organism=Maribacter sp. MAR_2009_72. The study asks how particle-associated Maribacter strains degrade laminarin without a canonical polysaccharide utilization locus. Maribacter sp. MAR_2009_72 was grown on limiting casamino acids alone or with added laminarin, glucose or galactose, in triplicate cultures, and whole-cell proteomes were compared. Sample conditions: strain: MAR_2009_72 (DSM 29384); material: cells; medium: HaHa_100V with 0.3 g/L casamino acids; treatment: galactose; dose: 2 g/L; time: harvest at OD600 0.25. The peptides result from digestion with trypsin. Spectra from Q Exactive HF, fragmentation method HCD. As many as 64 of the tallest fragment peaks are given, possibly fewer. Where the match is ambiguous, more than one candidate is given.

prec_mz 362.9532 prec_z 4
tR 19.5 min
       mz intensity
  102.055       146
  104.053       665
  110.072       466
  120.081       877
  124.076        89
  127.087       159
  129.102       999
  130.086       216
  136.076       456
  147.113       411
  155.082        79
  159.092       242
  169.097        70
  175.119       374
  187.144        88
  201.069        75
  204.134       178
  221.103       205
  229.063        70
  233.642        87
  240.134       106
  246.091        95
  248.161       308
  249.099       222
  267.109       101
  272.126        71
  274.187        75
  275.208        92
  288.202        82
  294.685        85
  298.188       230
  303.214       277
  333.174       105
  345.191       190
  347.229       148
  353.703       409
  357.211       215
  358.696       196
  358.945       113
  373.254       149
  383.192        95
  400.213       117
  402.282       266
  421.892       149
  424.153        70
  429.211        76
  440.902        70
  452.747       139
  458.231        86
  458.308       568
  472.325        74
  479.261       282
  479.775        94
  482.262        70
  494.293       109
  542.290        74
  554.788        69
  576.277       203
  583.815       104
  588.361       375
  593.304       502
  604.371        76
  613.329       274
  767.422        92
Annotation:
mz,ion
147.113,y1 +K
275.208,y2 +K
604.371,y5 +SLE
767.422,y6 +Y
452.747,y7²⁺ +H
583.815,y9²⁺ +YV
421.892,y10³⁺ +P
440.902,y11³⁺ +G
129.102,y1-H2O
130.086,y1-NH3
169.097,b2-NH3
429.211,b4-NH3
333.174,b6-NH3²⁺
358.696,precursor-NH3⁴⁺
102.055,imm(E)
110.072,imm(H)
136.076,imm(Y)
358.945,precursor-NH3⁴⁺+i
Match: KGPYVHYSLEKK (99%)
Elemental formula: C68H105N17O18 | Theoretical neutral mass: 1447.7823 Da | Intensity explained: 30% | Measured neutral mass: 1447.784 Da